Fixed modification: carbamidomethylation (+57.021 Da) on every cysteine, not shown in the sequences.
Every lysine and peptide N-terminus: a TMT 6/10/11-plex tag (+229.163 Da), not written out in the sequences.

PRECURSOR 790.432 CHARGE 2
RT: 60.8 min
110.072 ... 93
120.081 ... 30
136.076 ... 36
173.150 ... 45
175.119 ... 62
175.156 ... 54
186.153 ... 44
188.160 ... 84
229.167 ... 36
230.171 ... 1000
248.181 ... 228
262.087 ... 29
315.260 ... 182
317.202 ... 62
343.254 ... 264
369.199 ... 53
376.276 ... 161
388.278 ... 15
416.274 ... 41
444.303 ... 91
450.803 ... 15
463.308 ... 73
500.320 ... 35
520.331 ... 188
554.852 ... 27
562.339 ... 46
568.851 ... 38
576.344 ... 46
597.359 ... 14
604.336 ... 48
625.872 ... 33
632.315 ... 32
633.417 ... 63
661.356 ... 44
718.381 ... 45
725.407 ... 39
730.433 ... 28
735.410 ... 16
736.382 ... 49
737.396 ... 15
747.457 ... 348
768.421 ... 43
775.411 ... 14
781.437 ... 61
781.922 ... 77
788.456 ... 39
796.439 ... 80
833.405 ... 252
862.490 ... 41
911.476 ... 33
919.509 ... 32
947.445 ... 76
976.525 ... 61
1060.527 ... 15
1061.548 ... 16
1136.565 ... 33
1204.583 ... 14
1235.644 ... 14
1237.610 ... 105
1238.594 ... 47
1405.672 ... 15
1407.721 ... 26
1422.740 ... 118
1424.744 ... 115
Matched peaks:
* 230.171 = whole tag
* 747.457 = y5
* 343.254 = b1
* 833.405 = b6
* 520.331 = y3
* 315.260 = a1
* 376.276 = y1
* 1237.610 = y10
* 444.303 = b2
* 781.922 = prec-NH3 2+
* 947.445 = b7
* 463.308 = y2
* 633.417 = y4
* 976.525 = y8
* 781.437 = prec-H2O 2+
* 604.336 = b3
* 576.344 = a3
* 718.381 = b5
* 661.356 = b4
* 862.490 = y6
* 1136.565 = y9
* 919.509 = y7
* 262.087 = int. TC
* 730.433 = y5-NH3
* 1060.527 = b8
* 1204.583 = b10
Candidate peptides:
  ITCGGN[Deamidated]NIGSK - secure
Modifications: deamidation on N6; Calculated mass: 1578.8441 Da; Measured neutral mass: 1578.849 Da; Residues whose order the peaks leave open: none

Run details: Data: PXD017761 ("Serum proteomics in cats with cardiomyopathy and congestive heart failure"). This sample is of Felis catus origin. Sample conditions: material: serum. Enzymatic digestion was performed using trypsin. Recorded on Q Exactive.